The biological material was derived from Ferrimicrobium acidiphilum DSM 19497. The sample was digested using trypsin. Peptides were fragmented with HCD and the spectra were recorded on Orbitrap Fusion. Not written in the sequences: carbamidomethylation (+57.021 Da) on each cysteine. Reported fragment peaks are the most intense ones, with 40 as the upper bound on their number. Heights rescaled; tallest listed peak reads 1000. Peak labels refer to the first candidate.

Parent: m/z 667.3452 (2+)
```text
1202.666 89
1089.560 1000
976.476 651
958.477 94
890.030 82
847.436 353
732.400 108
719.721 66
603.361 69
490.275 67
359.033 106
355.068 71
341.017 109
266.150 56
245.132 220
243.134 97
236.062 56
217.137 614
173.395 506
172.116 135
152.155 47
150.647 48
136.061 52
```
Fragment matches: {"217.137": "a2", "243.134": "internal-IE", "245.132": "b2", "490.275": "y3", "603.361": "y4", "732.400": "y5", "847.436": "y6", "958.477": "y7-H2O", "976.476": "y7", "1089.560": "y8"}
ID: MIIEDEILW(ox)R
Probability correct: 0.70
Alternative assignments: anything else 0.30